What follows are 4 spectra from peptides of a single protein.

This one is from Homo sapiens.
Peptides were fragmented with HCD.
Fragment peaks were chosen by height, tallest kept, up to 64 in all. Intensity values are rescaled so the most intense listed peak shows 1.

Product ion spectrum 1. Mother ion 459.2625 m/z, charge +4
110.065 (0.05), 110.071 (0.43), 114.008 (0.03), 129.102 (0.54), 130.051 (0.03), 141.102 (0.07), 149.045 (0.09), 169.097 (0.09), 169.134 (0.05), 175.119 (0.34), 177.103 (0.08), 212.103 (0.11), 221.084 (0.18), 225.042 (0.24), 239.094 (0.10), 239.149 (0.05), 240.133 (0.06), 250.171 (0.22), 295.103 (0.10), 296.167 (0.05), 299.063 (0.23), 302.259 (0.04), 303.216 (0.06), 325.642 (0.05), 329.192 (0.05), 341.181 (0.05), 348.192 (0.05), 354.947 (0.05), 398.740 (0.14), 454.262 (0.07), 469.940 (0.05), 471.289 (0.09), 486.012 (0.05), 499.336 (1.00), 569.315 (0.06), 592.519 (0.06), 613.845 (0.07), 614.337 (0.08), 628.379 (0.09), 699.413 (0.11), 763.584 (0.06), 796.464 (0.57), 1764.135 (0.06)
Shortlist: {"KGTALHSSQKPAEPVKR": "99%"}
Fragment matches: {"499.336": "y4", "796.464": "y7", "110.071": "immonium H", "175.119": "y1", "250.171": "y4++", "398.740": "y7++", "699.413": "y6", "628.379": "y5", "471.289": "b5", "169.097": "b2-NH3", "613.845": "y11++", "454.262": "b5-NH3", "569.315": "y16+++", "303.216": "y2", "348.192": "b7++", "341.181": "b4-NH3", "296.167": "b6-NH3++"}

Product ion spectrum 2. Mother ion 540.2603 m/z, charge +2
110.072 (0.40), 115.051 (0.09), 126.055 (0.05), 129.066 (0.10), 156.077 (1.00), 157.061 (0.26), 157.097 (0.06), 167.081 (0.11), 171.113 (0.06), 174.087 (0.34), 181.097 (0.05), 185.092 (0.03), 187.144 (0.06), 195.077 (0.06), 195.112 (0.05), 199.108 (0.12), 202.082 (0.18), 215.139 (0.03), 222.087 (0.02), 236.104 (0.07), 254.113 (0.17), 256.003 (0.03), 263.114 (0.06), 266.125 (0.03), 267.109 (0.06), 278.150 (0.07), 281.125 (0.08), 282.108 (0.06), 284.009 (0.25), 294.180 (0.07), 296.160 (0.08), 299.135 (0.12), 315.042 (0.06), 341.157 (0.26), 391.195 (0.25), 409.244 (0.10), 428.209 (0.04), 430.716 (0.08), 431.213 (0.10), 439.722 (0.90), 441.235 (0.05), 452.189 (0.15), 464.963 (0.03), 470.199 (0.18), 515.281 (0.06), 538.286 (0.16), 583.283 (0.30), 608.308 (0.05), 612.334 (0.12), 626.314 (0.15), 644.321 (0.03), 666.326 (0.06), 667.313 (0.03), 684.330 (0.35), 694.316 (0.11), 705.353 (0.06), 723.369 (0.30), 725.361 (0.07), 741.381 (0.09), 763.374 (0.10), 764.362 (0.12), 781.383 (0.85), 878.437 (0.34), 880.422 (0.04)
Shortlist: {"NSPPTLEGQH": "99%"}
Fragment matches: {"156.077": "y1", "439.722": "y8++", "781.383": "y7", "110.072": "immonium H", "684.330": "y6", "878.437": "y8", "174.087": "a2", "583.283": "y5", "341.157": "y3", "391.195": "y7++", "470.199": "y4", "202.082": "b2", "538.286": "internal PPTLE", "452.189": "y4-H2O", "626.314": "internal PTLEGQ", "764.362": "y7-NH3", "299.135": "b3", "199.108": "internal PT", "167.081": "internal SP-H2O", "409.244": "internal PPTL", "431.213": "y8-NH3++", "763.374": "y7-H2O", "296.160": "internal PPT", "430.716": "y8-H2O++", "281.125": "b3-H2O", "278.150": "internal PPT-H2O", "187.144": "internal TL-CO", "666.326": "y6-H2O", "157.097": "internal SP-CO", "267.109": "y2-NH3", "282.108": "b3-NH3", "171.113": "internal PT-CO", "181.097": "internal PT-H2O", "195.112": "internal PP", "441.235": "internal PTLE", "215.139": "internal TL", "185.092": "internal SP", "266.125": "y2-H2O"}

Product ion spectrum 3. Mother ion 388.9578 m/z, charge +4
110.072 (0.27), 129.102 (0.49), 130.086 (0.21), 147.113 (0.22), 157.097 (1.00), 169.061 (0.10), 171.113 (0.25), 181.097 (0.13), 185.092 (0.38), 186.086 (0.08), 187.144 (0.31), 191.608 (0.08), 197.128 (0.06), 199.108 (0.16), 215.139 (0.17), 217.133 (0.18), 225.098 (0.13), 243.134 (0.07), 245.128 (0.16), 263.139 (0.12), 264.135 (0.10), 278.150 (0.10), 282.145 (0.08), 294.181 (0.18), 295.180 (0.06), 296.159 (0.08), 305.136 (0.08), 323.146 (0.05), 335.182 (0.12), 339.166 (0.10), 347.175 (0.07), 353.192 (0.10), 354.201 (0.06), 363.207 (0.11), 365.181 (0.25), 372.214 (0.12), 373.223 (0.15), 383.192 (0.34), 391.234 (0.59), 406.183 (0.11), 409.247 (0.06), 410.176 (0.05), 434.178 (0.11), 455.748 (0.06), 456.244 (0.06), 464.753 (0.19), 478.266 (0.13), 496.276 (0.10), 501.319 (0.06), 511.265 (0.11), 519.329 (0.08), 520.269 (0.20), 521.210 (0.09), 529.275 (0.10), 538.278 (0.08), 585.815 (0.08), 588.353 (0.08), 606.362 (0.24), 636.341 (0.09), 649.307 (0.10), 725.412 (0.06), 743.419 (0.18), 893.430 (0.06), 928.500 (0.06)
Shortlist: {"SPPTLEGQHSKPFK": "98%"}
Fragment matches: {"157.097": "a2", "391.234": "y3", "129.102": "y1-H2O", "185.092": "b2", "383.192": "b4", "187.144": "internal TL-CO", "110.072": "immonium H", "171.113": "internal PT-CO", "365.181": "b4-H2O", "606.362": "y5", "147.113": "y1", "130.086": "y1-NH3", "520.269": "y9-H2O++", "464.753": "y8++", "294.181": "y2", "217.133": "internal PF-CO", "743.419": "y6", "215.139": "internal TL", "199.108": "internal PT", "245.128": "internal PF", "373.223": "y3-H2O", "225.098": "internal HS", "478.266": "b5-H2O", "181.097": "internal PT-H2O", "372.214": "y6++", "335.182": "internal HSK-H2O", "363.207": "y6-H2O++", "278.150": "internal PPT-H2O", "496.276": "b5", "353.192": "internal HSK", "264.135": "b3-H2O", "529.275": "y9++", "636.341": "y11++", "585.815": "y10++", "519.329": "y4", "296.159": "internal PPT", "282.145": "b3", "588.353": "y5-H2O", "186.086": "internal GQ", "243.134": "internal LE", "725.412": "y6-H2O", "409.247": "internal PPTL", "501.319": "y4-H2O", "456.244": "y8-NH3++", "197.128": "internal TL-H2O", "455.748": "y8-H2O++", "928.500": "y8", "410.176": "internal GQHS", "323.146": "internal GQH"}

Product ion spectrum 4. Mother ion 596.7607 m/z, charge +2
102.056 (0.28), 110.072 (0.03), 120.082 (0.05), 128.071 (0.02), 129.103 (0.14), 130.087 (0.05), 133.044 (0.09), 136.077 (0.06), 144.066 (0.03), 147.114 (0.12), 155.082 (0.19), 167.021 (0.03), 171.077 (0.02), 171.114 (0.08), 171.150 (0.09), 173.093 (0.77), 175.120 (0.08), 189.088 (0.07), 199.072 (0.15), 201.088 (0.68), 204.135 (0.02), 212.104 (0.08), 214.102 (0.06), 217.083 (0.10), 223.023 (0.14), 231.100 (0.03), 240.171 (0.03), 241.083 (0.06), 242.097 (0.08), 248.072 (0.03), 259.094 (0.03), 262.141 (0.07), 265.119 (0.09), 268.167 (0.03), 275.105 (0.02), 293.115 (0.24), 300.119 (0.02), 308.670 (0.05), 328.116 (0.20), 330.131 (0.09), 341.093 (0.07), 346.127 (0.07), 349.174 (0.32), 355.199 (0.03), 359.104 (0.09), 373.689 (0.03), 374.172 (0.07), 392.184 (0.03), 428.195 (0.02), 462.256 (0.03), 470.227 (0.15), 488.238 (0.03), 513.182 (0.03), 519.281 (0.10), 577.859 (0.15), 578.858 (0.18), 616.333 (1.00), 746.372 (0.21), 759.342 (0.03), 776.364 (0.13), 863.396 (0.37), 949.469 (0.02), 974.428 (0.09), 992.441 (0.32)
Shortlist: {"AEESC[+57.0215]PGISDK": "99%"}
Fragment matches: {"616.333": "y6", "173.093": "a2", "201.088": "b2", "863.396": "y8", "992.441": "y9", "349.174": "y3", "102.056": "immonium E", "328.116": "internal EES-H2O", "155.082": "internal PG", "470.227": "internal PGISD", "199.072": "internal ES-H2O", "129.103": "y1-H2O", "776.364": "y7", "147.114": "y1", "519.281": "y5", "217.083": "internal ES", "330.131": "b3", "974.428": "y9-H2O", "133.044": "immonium C(cam)", "171.114": "internal GI", "262.141": "y2", "189.088": "internal ES-CO", "346.127": "internal EES", "241.083": "internal EE-H2O", "130.087": "y1-NH3", "308.670": "y6++", "248.072": "internal SC[+57.0215]", "462.256": "y4", "259.094": "internal EE", "231.100": "internal EE-CO", "268.167": "internal PGI", "355.199": "internal PGIS", "759.342": "y7-NH3", "428.195": "internal C[+57.0215]PGI"}

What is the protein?
Serine/threonine-protein kinase 25 (STK25, O00506).

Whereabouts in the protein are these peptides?
NSPPTLEGQH (230-239), SPPTLEGQHSKPFK (231-244), KGTALHSSQKPAEPVKR (335-351), AEESCPGISDK (393-403).

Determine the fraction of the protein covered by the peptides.
Of 426 residues, they cover 43 (10%).